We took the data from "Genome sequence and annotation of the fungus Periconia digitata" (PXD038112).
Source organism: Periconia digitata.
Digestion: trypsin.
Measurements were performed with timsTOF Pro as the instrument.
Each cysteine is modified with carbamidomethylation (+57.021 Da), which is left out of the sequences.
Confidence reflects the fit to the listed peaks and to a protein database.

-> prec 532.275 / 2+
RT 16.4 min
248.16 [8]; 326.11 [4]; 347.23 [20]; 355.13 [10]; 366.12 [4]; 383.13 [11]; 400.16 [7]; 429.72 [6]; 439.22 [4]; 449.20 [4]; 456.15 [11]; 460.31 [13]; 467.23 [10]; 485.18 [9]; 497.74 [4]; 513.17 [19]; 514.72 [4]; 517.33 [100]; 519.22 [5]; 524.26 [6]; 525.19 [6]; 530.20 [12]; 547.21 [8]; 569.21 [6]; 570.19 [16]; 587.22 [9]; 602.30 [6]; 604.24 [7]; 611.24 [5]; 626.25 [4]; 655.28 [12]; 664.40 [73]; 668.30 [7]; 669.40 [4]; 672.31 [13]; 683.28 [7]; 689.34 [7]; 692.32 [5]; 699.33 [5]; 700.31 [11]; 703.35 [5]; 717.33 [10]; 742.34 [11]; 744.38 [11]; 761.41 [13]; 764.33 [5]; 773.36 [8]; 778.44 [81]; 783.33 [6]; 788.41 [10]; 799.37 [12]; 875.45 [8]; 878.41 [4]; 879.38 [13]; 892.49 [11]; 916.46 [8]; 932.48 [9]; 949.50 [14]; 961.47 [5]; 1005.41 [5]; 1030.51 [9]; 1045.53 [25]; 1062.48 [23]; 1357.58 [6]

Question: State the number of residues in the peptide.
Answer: Residues: 11.

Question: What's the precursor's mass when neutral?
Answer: 1062.535 Da, i.e. (m/z − 1.00728) × 2.

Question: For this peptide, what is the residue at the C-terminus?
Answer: K, lysine.

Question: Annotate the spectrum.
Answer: 248.16 -> y2, 347.23 -> y3, 383.13 -> b5-NH3, 400.16 -> b5, 460.31 -> y4, 517.33 -> y5, 530.20 -> b6-NH3, 547.21 -> b6, 587.22 -> b7-NH3, 604.24 -> b7, 664.40 -> y6, 699.33 -> b8-H2O, 700.31 -> b8-NH3, 717.33 -> b8, 761.41 -> y7-NH3, 778.44 -> y7, 799.37 -> b9-NH3, 875.45 -> y8-NH3, 892.49 -> y8, 932.48 -> y9-NH3, 949.50 -> y9

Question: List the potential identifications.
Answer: GGGNNFGIVTK
Estimated confidence: 0.99
Other contenders: none

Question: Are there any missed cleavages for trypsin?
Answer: No.

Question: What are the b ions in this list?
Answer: b5, b6, b7 and b8.